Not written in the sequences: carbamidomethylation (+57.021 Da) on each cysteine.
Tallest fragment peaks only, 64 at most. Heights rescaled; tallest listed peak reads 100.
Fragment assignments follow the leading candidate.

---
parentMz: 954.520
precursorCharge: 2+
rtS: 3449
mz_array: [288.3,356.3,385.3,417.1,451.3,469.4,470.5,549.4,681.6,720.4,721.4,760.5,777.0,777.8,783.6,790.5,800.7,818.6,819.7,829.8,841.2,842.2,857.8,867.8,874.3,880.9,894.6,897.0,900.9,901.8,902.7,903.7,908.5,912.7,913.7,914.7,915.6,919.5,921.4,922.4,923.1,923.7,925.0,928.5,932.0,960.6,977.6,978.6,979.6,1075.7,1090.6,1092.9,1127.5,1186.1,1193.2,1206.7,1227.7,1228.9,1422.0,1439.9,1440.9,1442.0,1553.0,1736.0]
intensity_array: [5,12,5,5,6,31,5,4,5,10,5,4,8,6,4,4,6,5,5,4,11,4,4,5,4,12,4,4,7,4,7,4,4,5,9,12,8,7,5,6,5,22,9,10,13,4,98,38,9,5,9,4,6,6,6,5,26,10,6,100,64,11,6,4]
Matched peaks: y2 +LR (288.3), y7 (880.9), y8 +P (977.6), y9 +I (1090.6), y10 +H (1227.7), y12 +PD (1439.9), y12(2+) (720.4), y13 +I (1553.0), y13(2+) (777.0), y14(2+) +K (841.2), b3 +LNK (356.3), b4 +I (469.4), b6 +PD (681.6), b7 +H (818.6), y8-NH3 (960.6), b4-H2O (451.3), b5-NH3 (549.4), b7-H2O (800.7), b8-H2O (913.7), b8-NH3 (914.7), a7 (790.5), b8-NH3 M+1 (915.6), y8 M+1 (978.6), y10 M+1 (1228.9), y12 M+1 (1440.9)
Top candidate: LNKIPDHIPQYTAELR - 0.99
Formula: C86H138N24O25 | Theoretical neutral mass: 1907.0265 Da | Explained intensity: 68% | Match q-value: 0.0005 | From protein: Slit homolog 2 protein (SLIT2, A0A8V0Y6V4) | Precursor neutral mass: 1907.025 Da | Order taken from the database: L1-N2, P5-D6, Q10-E14, L15-R16

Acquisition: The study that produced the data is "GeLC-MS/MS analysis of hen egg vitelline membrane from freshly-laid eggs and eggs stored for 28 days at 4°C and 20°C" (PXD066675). Derived from Gallus gallus. Recorded for this sample: strain: Lohmann Tradition laying hens; material: egg vitelline membrane; time: 28 days storage; treatment: storage at 4 °C. Protease used: trypsin. Acquisition instrument: LTQ Orbitrap Velos. MS2 resolution: low (0.5 m/z tolerance).